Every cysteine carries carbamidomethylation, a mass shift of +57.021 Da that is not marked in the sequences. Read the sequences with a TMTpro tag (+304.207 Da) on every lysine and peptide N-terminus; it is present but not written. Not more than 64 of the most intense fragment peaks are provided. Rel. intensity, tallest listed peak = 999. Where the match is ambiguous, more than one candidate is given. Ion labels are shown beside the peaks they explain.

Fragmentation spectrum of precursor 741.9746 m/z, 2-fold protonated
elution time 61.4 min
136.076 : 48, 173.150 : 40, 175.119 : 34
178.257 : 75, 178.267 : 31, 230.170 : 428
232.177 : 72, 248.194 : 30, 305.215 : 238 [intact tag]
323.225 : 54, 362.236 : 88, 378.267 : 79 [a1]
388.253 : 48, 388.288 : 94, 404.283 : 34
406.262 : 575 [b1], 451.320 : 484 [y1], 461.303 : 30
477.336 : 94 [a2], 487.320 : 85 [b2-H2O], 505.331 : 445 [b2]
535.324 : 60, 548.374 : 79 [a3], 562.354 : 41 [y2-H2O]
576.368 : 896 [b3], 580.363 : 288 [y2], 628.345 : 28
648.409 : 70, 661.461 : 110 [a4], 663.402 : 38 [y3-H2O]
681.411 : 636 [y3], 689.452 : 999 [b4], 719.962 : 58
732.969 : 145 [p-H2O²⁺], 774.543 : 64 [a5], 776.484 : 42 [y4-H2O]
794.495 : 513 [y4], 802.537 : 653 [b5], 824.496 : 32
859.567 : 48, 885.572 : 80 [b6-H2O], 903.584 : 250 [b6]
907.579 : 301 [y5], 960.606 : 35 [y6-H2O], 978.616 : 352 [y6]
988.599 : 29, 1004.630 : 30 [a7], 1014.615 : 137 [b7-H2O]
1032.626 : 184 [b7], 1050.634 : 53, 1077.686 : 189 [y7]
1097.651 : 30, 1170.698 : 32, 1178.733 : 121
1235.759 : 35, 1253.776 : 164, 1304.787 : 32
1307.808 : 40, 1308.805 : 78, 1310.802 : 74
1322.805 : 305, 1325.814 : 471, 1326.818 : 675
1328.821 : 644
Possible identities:
#1 TVALLTEK (very strong, 99%)
Mods: only the fixed ones
Elemental formula: C55[13C]14H121N11[15N]4O19
Error: +2.2 ppm
Source protein: Mitochondrial inner membrane m-AAA protease component AFG3L2 (Afg3l2, Q8JZQ2)
Residues: 711-718
Measured neutral mass: 1481.935 Da

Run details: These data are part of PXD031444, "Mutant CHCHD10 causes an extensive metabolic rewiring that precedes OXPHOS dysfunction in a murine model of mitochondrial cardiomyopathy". This sample is of Mus musculus origin. The digest was prepared with trypsin. Instrument = Orbitrap Fusion Lumos; fragmentation = HCD.